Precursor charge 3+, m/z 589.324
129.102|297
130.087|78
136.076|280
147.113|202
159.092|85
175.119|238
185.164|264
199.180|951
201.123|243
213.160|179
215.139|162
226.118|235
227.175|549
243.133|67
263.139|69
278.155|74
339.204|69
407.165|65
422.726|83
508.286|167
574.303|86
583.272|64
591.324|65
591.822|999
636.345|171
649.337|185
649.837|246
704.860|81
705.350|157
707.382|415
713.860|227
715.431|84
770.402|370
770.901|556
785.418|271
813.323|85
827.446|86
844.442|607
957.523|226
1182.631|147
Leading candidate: ILLEDPQLHAQAYVR - 99%
Mods: none
Calculated mass: 1764.9523 Da
Intensity explained: 77%
Cleavages seen: 10 of 14
Protein's organism: Homo sapiens
Order not fixed by the main ion series: P6-Q7, A12-V14
Ion assignments:
immonium Y 136.076
y1 175.119
a2 199.180
LE-CO internal 215.139
PQ internal 226.118
b2 227.175
LE internal 243.133
YV internal 263.139
PQL internal 339.204
y7++ 422.726
y4 508.286
y10++ 591.822
y5 636.345
y11++ 649.337
y11++ isotope 649.837
y12-H2O++ 704.860
y12-NH3++ 705.350
y6 707.382
y12++ 713.860
y13++ 770.402
y13++ isotope 770.901
y7 844.442
y8 957.523
y10 1182.631

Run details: Material from Homo sapiens was analysed. The sample: material: peripheral blood mononuclear cell nuclear extract; treatment: none (nuclear proteome); extract: nuclear extract, FASP digest; method: label-free, SAX fractionation; fraction: SAX pH 8. The technique used to fragment the peptides was HCD.